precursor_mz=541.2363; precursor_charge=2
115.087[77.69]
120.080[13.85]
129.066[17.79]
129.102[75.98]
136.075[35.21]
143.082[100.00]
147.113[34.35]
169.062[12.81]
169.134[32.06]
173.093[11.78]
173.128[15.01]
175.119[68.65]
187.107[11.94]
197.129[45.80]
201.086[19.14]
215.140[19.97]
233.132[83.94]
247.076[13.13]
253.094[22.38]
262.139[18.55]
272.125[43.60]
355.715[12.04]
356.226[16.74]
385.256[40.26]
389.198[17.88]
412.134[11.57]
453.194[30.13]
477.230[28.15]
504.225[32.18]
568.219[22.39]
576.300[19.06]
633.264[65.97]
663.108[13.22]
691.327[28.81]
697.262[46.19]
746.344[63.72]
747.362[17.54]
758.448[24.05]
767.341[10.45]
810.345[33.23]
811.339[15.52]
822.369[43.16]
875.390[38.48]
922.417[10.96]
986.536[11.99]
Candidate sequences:
* AAEIEDM[Oxidation]MR (50%)
* AAEIEDMM[Oxidation]R (50%)
These differ only in where the modification sits.
Protein match: D-beta-hydroxybutyrate dehydrogenase (bdhA, Q1LP84); Residues: 65-73; Precursor neutral mass: 1080.458 Da
Interpreted peaks (first sequence):
* 115.09 = a_2
* 143.08 = b_2
* 175.12 = y_1
* 272.13 = b_3
* 389.20 = y_3-CH4SO
* 453.19 = y_3
* 504.23 = y_4-CH4SO
* 568.22 = y_4
* 633.26 = y_5-CH4SO
* 697.26 = y_5
* 746.34 = y_6-CH4SO
* 810.35 = y_6
* 875.39 = y_7-CH4SO
Likely co-fragmented peptide: M[Oxidation]IMDVSQDK (2+, m/z 541.75): y_1 147.11, y_2 262.14, y_4 477.23, y_5 576.30, y_6 691.33, y_7 822.37

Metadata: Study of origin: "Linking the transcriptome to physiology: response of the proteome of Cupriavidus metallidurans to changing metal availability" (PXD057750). The sample analysed here came from Cupriavidus metallidurans CH34. Experimental condition: medium: Tris-buffered mineral salt medium with sodium gluconate. Protein cleavage by trypsin. Tandem mass spectra were obtained on Orbitrap Exploris 480 by means of HCD fragmentation.